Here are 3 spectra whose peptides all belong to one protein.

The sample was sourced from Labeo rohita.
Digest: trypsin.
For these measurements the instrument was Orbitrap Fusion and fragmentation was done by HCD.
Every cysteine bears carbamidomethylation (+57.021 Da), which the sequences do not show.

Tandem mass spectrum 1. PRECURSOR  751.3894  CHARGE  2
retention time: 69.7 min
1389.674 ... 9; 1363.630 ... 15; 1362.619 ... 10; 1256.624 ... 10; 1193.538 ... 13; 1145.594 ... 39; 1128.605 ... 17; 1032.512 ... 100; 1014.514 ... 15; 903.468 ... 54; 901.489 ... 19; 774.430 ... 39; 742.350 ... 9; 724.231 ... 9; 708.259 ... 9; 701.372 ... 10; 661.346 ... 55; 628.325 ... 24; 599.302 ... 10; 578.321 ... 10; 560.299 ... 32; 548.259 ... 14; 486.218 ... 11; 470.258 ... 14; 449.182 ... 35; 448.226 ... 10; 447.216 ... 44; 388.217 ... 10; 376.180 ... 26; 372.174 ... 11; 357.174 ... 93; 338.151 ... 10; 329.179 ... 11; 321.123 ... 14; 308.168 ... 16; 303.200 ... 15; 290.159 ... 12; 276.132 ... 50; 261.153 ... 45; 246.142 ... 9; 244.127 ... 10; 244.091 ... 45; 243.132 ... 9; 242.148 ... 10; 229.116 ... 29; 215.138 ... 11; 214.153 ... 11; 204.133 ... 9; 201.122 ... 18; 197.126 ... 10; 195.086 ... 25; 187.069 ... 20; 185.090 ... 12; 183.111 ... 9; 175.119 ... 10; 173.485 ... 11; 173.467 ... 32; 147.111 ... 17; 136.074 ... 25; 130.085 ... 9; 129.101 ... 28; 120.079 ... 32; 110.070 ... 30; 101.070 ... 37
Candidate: LDQLEELTLADNK, probability 0.99
Annotation:
101.070 Q immonium
129.101 y1-H2O
130.085 y1-NH3
147.111 y1
187.069 int AD
197.126 int LT-H2O
201.122 a2
214.153 int QL-CO
215.138 int LT
229.116 b2
242.148 int QL
243.132 int LE
244.091 int DQ
244.127 y2-NH3
261.153 y2
329.179 a3
357.174 b3
372.174 int LEE
376.180 y3
447.216 y4
470.258 b4
486.218 int DQLE
560.299 y5
599.302 b5
628.325 y11-H2O^2
661.346 y6
774.430 y7
903.468 y8
1032.512 y9
1145.594 y10
1256.624 y11-NH3

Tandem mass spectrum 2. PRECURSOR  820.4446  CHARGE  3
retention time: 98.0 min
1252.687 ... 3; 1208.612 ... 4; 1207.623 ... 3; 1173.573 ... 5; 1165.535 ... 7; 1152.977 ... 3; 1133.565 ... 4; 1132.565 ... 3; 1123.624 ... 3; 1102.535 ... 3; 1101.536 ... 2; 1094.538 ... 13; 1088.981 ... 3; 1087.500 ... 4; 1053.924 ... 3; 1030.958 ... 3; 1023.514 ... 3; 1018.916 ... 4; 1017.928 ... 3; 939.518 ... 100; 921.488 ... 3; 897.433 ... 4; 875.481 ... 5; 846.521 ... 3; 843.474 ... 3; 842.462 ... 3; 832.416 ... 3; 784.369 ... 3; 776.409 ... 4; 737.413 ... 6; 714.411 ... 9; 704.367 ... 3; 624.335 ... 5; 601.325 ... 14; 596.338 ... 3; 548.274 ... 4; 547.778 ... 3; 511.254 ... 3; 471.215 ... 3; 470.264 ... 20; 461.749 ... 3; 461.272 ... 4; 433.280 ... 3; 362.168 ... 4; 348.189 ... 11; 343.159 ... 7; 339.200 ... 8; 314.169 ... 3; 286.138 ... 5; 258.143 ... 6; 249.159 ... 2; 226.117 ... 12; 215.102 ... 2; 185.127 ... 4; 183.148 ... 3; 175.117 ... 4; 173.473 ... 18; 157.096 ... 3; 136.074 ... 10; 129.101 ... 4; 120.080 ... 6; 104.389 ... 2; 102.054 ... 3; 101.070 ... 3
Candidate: LAYLYLGDNALEAIPQLPESLR, probability 0.99
Annotation:
101.070 Q immonium
102.054 E immonium
136.074 Y immonium
175.117 y1
185.127 b2
226.117 int PQ
286.138 int LGD
314.169 int ALE
339.200 int IPQ
348.189 b3
433.280 a4
461.272 b4
461.749 y8-NH3^2
470.264 y8^2
511.254 int AYLY
596.338 a5
601.325 y5
624.335 b5
714.411 y6
737.413 b6
842.462 y7
939.518 y8
1023.514 b9
1094.538 b10
1123.624 y10
1207.623 b11
1252.687 y11

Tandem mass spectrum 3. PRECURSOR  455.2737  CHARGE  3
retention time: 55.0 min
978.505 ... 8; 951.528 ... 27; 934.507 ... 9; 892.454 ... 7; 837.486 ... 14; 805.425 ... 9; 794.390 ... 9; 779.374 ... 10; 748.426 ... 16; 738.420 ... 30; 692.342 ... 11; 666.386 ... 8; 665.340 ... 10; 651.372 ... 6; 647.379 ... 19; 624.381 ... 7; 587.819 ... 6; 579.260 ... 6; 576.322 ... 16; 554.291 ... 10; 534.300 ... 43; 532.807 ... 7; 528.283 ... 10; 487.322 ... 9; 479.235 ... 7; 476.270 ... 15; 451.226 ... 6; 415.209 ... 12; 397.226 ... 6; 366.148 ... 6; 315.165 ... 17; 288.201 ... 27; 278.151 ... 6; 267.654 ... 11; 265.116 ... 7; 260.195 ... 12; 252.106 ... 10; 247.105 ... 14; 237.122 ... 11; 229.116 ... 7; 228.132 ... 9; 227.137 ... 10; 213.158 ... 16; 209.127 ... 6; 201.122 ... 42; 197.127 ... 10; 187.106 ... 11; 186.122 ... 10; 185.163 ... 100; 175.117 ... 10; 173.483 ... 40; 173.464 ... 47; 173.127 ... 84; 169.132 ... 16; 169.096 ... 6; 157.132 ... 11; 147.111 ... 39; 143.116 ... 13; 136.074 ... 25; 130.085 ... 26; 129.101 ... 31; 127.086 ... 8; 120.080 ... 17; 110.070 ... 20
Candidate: LVSLNVNHNLLK, probability 0.99
Annotation:
110.070 H immonium
129.101 y1-H2O
130.085 y1-NH3
147.111 y1
185.163 a2
213.158 b2
260.195 y2
315.165 int SLN
366.148 int NHN
476.270 y8^2
479.235 int NHNL
487.322 y4
532.807 y9^2
576.322 y10^2
624.381 y5
738.420 y6
837.486 y7
934.507 y8-NH3
951.528 y8

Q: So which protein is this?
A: Mimecan (ROHU_022966, A0A498MSQ5).

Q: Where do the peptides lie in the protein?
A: LDQLEELTLADNK (163-175), LVSLNVNHNLLK (186-197), LAYLYLGDNALEAIPQLPESLR (212-233).

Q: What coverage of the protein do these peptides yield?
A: The peptides cover 47 of the 294 residues, i.e. 16%.